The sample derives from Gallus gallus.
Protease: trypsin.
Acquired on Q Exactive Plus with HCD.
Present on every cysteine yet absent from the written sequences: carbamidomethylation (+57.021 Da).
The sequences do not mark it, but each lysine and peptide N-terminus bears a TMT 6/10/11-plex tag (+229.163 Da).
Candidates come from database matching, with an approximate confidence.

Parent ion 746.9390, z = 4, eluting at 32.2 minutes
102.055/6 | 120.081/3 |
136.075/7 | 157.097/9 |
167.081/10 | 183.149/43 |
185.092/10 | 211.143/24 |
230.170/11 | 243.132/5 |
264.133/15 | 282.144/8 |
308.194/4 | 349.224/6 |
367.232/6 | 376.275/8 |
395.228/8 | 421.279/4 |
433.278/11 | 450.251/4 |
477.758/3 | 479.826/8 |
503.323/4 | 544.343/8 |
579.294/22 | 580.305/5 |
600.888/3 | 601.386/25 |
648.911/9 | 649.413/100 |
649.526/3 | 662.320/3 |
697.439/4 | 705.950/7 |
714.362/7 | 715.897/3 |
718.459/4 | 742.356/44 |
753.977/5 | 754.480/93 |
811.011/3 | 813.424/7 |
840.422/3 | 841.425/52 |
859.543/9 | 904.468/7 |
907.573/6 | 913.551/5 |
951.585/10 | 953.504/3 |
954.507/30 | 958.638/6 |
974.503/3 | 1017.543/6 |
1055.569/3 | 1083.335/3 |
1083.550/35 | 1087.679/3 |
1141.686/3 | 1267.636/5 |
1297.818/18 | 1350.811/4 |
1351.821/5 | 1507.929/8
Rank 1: GYEYVLEPSPIPLPLEKPQK - 0.99
Modifications: only the fixed ones
Calculated mass: 2983.7243 Da
Intensity explained: 87%
Bond coverage: 16 of 19
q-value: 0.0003
Observed mass: 2983.727 Da
Fragment ions: 102.06 (imm(E)), 136.08 (imm(Y)), 157.10 (internal PS-CO), 167.08 (internal PS-H2O), 183.15 (internal PI-CO), 185.09 (internal PS), 211.14 (internal PI), 230.17 (cleaved tag), 243.13 (internal LE), 264.13 (internal PSP-H2O), 282.14 (internal PSP), 308.19 (internal PIP), 376.28 (y1+), 395.23 (internal PSPI), 421.28 (internal PIPL), 433.28 (y7+++), 450.25 (b2+), 479.83 (y4++), 503.32 (y9+++), 544.34 (y5++), 579.29 (b3+), 600.89 (y6++), 601.39 (y3+), 649.41 (y7++), 697.44 (y8-NH3++), 705.95 (y8++), 714.36 (a4+), 742.36 (b4+), 754.48 (y9++), 811.01 (y10++), 813.42 (a5+), 841.43 (b5+), 859.54 (y11++), 907.57 (internal PLPLEK), 951.59 (y13++), 954.51 (b6+), 958.64 (y4+), 1083.55 (b7+), 1087.68 (y5+), 1267.64 (b9+), 1297.82 (y7+)